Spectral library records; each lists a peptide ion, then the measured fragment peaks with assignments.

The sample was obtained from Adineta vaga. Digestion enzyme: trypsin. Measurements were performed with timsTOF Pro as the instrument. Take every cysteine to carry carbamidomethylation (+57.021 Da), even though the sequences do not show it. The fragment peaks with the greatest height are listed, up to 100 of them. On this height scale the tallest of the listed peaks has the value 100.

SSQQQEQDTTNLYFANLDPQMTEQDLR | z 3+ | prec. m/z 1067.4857
  343.1625;2 = NLD internal
  368.1658;2
  403.2356;3 = y3+
  414.2027;3
  431.1873;4 = b4+
  446.2412;2 = FANL internal
  446.4442;2
  498.2465;2
  531.2872;2 = y4+
  544.2424;2
  551.2659;2
  559.2434;6 = b5+
  559.2676;22 = y9++
  609.2994;3
  615.7524;3
  616.7686;2
  616.7888;8 = y10++
  660.3386;11 = y5+
  673.2957;2
  674.3233;3
  688.2880;5 = b6+
  722.3405;2
  724.3238;4
  732.3241;2
  761.3800;11 = y6+
  762.3345;3
  762.8384;10
  822.3666;2
  827.3620;2
  835.8661;7
  838.4450;2
  840.9054;4
  863.8820;2
  883.4418;2
  892.4166;12 = y7+
  898.4196;2
  909.3940;4
  928.9091;6
  931.3760;6 = b8+
  932.7666;3
  945.3727;3
  951.4529;2
  953.4230;2
  963.4563;3
  965.4092;2
  980.4823;2
  984.9472;14
  1006.4062;2
  1018.5288;3
  1023.4128;2
  1032.4154;3 = b9+
  1034.4855;6 = y17++
  1053.8547;2
  1071.9175;3
  1100.5016;2 = y9-NH3+
  1115.4597;2 = b10-H2O+
  1116.4507;3 = b10-NH3+
  1117.5305;39 = y9+
  1135.5400;3 = y19++
  1153.5570;2
  1155.0270;2
  1155.5526;2
  1193.5682;2
  1229.5015;2 = b11-H2O+
  1232.5608;20 = y10+
  1249.5201;3
  1321.6333;2
  1322.1027;3
  1344.6216;8
  1360.5956;25 = b12+
  1458.1367;2
  1459.6913;9 = y12+
  1505.6455;5
  1505.6503;3 = b13-H2O+
  1506.6102;2 = b13-NH3+
  1523.6722;5 = b13+
  1530.7249;6 = y13+
  1630.6888;11
  1677.7932;14 = y14+
  1741.7764;9 = b15+
  1839.8716;7
  1840.8250;4 = y15+
  1856.8182;11
  1951.8518;11 = b17-NH3+
  2020.0443;7
  2083.9131;8 = b18+
  2136.2368;8
  2171.0127;4
  2440.0750;7 = b21+
  2459.9729;4
  2480.0828;3
  2513.1553;4 = y21+
  2694.2903;3
  3166.4258;11
  3183.4209;46
  3196.5303;13
  3200.4714;94
  4134.7563;8
  4247.4150;4
  5000.0000;100
Assignment confidence: firm, 99%

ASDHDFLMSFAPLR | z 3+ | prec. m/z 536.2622
  288.2049;2 = y2+
  306.1439;3 = SFA internal
  317.7106;3
  320.5513;4
  330.1461;2
  356.1403;4
  360.0834;3
  368.1225;3 = DHD internal
  368.2312;16 = y3-NH3+
  379.6793;3
  383.1630;2
  385.2566;42 = y3+
  393.6748;3 = b7++
  395.2339;5
  411.1608;3 = b4+
  413.6811;4
  427.2339;3
  432.1750;2
  439.2274;4
  439.2768;3
  442.6631;3
  449.8945;3
  450.6555;3
  453.1283;2
  455.1541;2 = SDHD internal
  456.2938;39 = y4+
  459.9438;3
  470.6687;3
  480.2226;2
  493.2009;2
  503.2146;2
  505.7525;4
  508.1751;2 = b5-H2O+
  513.2513;4
  517.2339;3
  523.2026;2
  526.1929;26 = b5+
  538.2834;3
  544.2350;3
  546.1804;3
  564.2372;2
  574.2306;4
  576.2453;3 = b10++
  594.2593;8
  595.2463;2
  601.2433;2
  602.2214;4
  603.3608;43 = y5+
  604.3174;3
  604.3781;8
  606.3103;3
  612.2864;3
  614.3537;4
  622.3607;4
  627.2438;2
  628.2299;3
  631.2047;2
  633.3316;2
  639.2642;3
  645.2676;19 = a6+
  655.2408;5
  657.2375;5
  661.4252;2
  667.8444;3
  672.3840;8 = y6-H2O+
  673.2595;70 = b6+
  678.2689;2
  690.3954;100 = y6+
  691.3755;3
  700.2584;2
  705.2774;3
  706.3062;2
  715.2949;7
  715.3210;2
  717.3204;4
  730.3323;2
  741.3108;4
  741.3380;4
  743.3114;4
  747.3797;4
  758.3491;18 = a7+
  769.3330;3
  772.2872;2
  781.8604;2
  786.3427;72 = b7+
  787.4081;2
  787.4526;2
  790.3365;3
  803.4257;3 = y7-H2O+
  804.2996;3
  821.4362;23 = y7+
  855.3780;4
  873.3749;8
  899.3687;3 = b8-H2O+
  917.3804;12 = b8+
  918.3656;7
  986.4096;21 = b9-H2O+
  1004.4158;5 = b9+
  1067.4734;2
  1112.4111;3
Assignment confidence: firm, 99%

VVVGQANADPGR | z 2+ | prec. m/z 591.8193
  239.1764;2
  252.1014;2
  260.1062;2
  264.1323;3
  276.1192;2
  312.1679;5 = y3-NH3+
  329.1754;3
  329.1837;9
  329.1952;44 = y3+
  333.1884;2
  351.2090;2
  355.2304;2 = b4+
  356.1926;2 = VGQA internal
  357.1893;2
  378.1718;2
  381.1341;2
  384.2274;4 = VVGQ internal
  388.2170;5
  409.1291;6
  425.6281;2
  425.6631;6
  434.6996;7 = y9-NH3++
  436.1828;3
  443.7034;3
  444.2217;7 = y4+
  446.2216;2
  453.2078;4
  455.2996;3
  464.1945;6
  483.1926;3
  483.7380;2 = y10-H2O++
  484.2994;2
  493.2186;8
  498.7285;4
  500.2175;6
  501.1710;3
  507.2346;2
  512.2292;2
  515.2557;6 = y5+
  522.1821;2
  522.2159;3
  524.2379;6
  548.2572;2
  552.2867;2
  575.2459;3
  582.7293;2
  583.2313;2
  583.3214;3
  604.2527;2
  610.2871;4
  619.3717;3
  622.2646;26
  629.3018;26 = y6+
  639.2716;3
  654.3987;4
  657.3110;3
  663.3809;5
  663.3988;2
  671.6475;2
  686.3371;2
  700.3409;41 = y7+
  704.3632;2
  721.3300;24
  739.4145;2 = b8+
  753.2620;12
  776.4582;4
  807.3803;3
  811.3553;3
  811.3751;5 = y8-NH3+
  824.3801;2
  828.3987;17 = y8+
  834.3012;2
  850.3174;65
  868.3899;10 = y9-NH3+
  884.4091;100
  886.3843;2
  904.5276;2
  906.3743;3
  921.4034;3
  930.3150;5
  964.3572;11
  965.5074;4
  967.4573;3 = y10-NH3+
  975.3350;2
  984.4451;5
  984.4875;72 = y10+
  984.5243;3
  994.4438;10
  1012.4542;16
  1035.3912;6
  1046.3621;4
  1048.5050;5
  1050.5098;2
  1083.5592;2 = y11+
  1123.4753;4
  1164.6012;6
  1181.6250;8
  1184.5929;20
  1969.8806;5
  4922.6265;3
Assignment confidence: firm, 99%

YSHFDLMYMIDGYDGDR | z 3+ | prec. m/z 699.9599
  267.1152;1
  347.1675;7 = y3+
  347.1816;2
  360.1603;3 = DLM internal
  370.1497;2 = b3-H2O+
  388.1637;2 = b3+
  400.1618;1 = HFD internal
  408.1972;1 = LMY internal
  462.1948;8 = y4+
  491.2262;1
  507.2380;2 = a4+
  515.2285;4
  521.2219;2 = y9++
  523.2238;2 = DLMY internal
  535.2314;1 = b4+
  556.7490;1
  571.2682;1
  594.7443;1 = b9++
  600.2788;2
  603.2548;1
  617.3602;1
  625.2579;12 = y5+
  628.2666;2
  632.2458;2 = b5-H2O+
  650.2583;7 = b5+
  682.2797;52 = y6+
  683.2448;1
  717.3343;2
  731.3220;5
  735.3483;4 = a6+
  745.3363;2 = b6-H2O+
  755.2820;1
  759.4120;2
  763.3416;25 = b6+
  779.2889;7 = y7-H2O+
  797.3047;100 = y7+
  797.3552;1
  801.3545;1
  807.3513;3
  813.3227;2
  818.3874;2
  829.4418;2
  848.3546;1
  866.3869;9 = a7+
  876.3726;2
  882.3805;2
  892.3802;3 = y8-H2O+
  894.3395;1
  894.3808;31 = b7+
  910.3903;39 = y8+
  910.3940;3
  920.3699;1
  926.4042;2
  928.4018;1
  932.4003;1
  944.3608;2
  982.4531;1
  1024.4169;4
  1029.4515;15 = a8+
  1041.4330;16 = y9+
  1057.4441;45 = b8+
  1112.4968;1
  1160.4995;1
  1161.4935;4
  1170.4730;1 = b9-H2O+
  1188.4833;13 = b9+
  1204.4917;4 = y10+
  1399.7402;1
  2103.0769;5
  4199.0952;1
  5000.0000;3
Assignment confidence: firm, 99%

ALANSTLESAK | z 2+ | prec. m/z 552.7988
  202.0830;2 = NS internal
  255.1114;1
  255.8343;1
  256.1651;1 = b3+
  270.1629;1
  285.1198;5
  298.0977;1
  305.1824;11 = y3+
  306.1800;2
  308.1324;1
  312.1822;1
  313.1120;3
  337.1882;2
  338.1472;5
  339.1299;4
  344.1837;2 = TLE internal
  345.1867;2
  347.1887;1
  356.1463;3
  356.1541;8
  370.2095;3 = b4+
  373.2123;2
  382.1866;2
  398.2031;4
  409.2143;2
  413.2067;3
  416.2172;6 = y4-H2O+
  424.1507;2
  425.2216;2 = y8++
  431.2079;5
  434.2267;19 = y4+
  440.1758;1
  443.2214;3
  453.2162;1
  453.2364;1
  457.2439;2 = b5+
  469.2375;5
  484.2467;1
  494.2764;2
  495.2605;1
  508.2681;1
  509.2686;2
  519.2390;1
  524.7719;1
  534.7546;1
  540.2627;2
  544.2350;1
  545.2534;3
  547.3079;22 = y5+
  550.4874;2
  554.8058;2
  572.2288;1
  574.2921;2
  580.2628;2
  586.3154;2
  590.2484;1
  599.2745;3
  612.2747;1
  613.3303;1
  621.2691;7
  631.3522;2
  638.3250;2
  648.3569;20 = y6+
  649.3043;1
  654.3047;5
  667.3066;2
  669.3218;1
  675.3304;1
  685.3199;3
  685.3381;1
  686.2941;3
  699.3618;2
  703.3172;3
  717.3806;5 = y7-H2O+
  735.3902;43 = y7+
  739.3685;2
  745.3735;7
  756.3389;3
  763.3367;2
  774.3762;1
  791.3599;10
  794.4051;2
  812.4102;6
  814.3912;1
  831.4088;14
  841.4125;3
  849.4348;56 = y8+
  860.4014;2
  890.4283;4
  902.4454;27
  905.4362;2
  920.4696;100 = y9+
  920.5142;4
  922.3992;1
  931.4459;2
  932.4443;3
  974.4781;1
  975.4903;2
  1033.5599;2 = y10+
  1043.5375;5
Assignment confidence: firm, 99%